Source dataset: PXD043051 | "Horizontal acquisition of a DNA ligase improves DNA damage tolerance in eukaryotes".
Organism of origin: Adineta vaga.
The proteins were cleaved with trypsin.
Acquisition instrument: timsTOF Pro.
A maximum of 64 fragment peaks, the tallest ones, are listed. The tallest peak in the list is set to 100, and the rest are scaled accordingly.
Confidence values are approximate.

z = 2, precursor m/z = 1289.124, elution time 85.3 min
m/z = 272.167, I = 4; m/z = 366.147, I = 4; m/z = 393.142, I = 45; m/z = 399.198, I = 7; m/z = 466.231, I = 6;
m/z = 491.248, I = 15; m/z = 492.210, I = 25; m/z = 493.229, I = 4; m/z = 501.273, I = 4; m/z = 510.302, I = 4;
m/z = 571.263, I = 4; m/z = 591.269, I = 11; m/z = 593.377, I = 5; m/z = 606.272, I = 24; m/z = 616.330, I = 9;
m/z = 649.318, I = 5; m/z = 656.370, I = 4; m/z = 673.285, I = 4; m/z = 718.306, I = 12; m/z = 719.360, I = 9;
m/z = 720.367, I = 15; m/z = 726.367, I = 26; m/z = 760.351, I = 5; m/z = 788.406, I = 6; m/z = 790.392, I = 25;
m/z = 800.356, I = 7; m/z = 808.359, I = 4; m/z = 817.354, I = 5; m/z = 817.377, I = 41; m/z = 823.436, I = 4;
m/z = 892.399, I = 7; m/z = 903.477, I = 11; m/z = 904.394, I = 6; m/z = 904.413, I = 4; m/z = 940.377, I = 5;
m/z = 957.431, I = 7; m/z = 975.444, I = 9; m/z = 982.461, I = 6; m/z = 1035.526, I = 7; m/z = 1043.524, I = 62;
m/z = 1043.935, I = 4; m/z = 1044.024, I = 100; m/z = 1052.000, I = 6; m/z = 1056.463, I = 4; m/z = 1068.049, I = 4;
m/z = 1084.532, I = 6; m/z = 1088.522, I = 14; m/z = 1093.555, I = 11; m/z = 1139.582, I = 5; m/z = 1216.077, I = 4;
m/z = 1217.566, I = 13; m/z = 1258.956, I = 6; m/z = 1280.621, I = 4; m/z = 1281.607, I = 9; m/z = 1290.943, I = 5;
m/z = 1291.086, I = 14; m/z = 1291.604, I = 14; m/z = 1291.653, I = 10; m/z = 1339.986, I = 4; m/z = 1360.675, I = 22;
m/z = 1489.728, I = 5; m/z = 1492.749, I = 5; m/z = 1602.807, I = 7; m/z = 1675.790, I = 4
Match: DNYVPEVSALEPQTMIAIDQDTK
P(correct): 99%
Other candidates: none in contention
Mods: none | Monoisotopic mass: 2576.2316 Da | Order not shown by the fragments: D1-Y3, P5-E6, P12-M15, Q20-K23
Peaks accounted for: 393.14 -> b3; 491.25 -> y4; 492.21 -> b4; 606.27 -> y5; 718.31 -> b6; 719.36 -> y6; 790.39 -> y7; 800.36 -> b7-NH3; 817.38 -> b7; 903.48 -> y8; 904.41 -> b8; 957.43 -> b9-H2O; 975.44 -> b9; 1043.52 -> y19^2; 1044.02 -> y19^2 isotope; 1084.53 -> y20-NH3^2; 1088.52 -> b10; 1217.57 -> b11; 1280.62 -> parent-NH3^2; 1360.68 -> y12; 1489.73 -> y13; 1602.81 -> y14